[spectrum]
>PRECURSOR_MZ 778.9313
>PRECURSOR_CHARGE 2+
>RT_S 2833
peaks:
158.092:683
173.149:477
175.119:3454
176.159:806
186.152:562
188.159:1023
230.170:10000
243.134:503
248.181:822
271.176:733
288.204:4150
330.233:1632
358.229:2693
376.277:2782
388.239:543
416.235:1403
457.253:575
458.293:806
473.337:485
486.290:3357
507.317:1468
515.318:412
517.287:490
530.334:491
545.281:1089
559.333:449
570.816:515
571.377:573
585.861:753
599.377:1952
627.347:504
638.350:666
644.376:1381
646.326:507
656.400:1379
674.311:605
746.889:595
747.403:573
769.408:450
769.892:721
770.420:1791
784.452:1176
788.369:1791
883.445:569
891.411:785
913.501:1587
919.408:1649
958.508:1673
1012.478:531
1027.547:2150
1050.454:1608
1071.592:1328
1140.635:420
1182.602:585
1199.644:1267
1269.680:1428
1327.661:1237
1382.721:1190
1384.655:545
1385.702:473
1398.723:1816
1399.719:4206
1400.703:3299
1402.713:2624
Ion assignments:
* 175.119 = y1 +R
* 288.204 = y2 +L
* 530.334 = y4 +LE
* 644.376 = y5 +N
* 958.508 = y8 +GQE
* 1071.592 = y9 +L
* 1199.644 = y10 +Q
* 358.229 = b1 +(+229.16)-Q
* 486.290 = b2 +Q
* 599.377 = b3 +L
* 656.400 = b4 +G
* 784.452 = b5 +Q
* 913.501 = b6 +E
* 1027.547 = b7 +N
* 1140.635 = b8 +L
* 1269.680 = b9 +E
* 158.092 = y1-NH3
* 271.176 = y2-NH3
* 627.347 = y5-NH3
* 1182.602 = y10-NH3
* 330.233 = a1
* 458.293 = a2
* 571.377 = a3
* 770.420 = prec-NH3^2
* 243.134 = int. LE
* 230.170 = tag ion
Possible identities:
  (+229.16)-QQLGQENLELR | 99%
Formula: C63[13C]4H114N19[15N]O22
Theoretical neutral mass: 1555.8521 Da
Precursor mass error: -2.6 ppm
Share of listed intensity explained: 54%
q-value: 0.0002
Protein: Protein Daple (Ccdc88c, Q6VGS5)
Residues: 697-707
Precursor neutral mass: 1555.848 Da
Residues the ladder does not order: none
Probable second peptide in the scan: (+229.16)-GEEENMMMK(+229.16), 2+, precursor 778.88. Ions: y1 376.277, b2 416.235, y2 507.317, b3 545.281, y4 769.408, b5 788.369, y5 883.445, b6 919.408, b7 1050.454

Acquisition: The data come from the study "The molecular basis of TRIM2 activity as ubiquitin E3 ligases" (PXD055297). The study's record names Homo sapiens and Mus musculus. Protease used: trypsin. Dissociation method: HCD.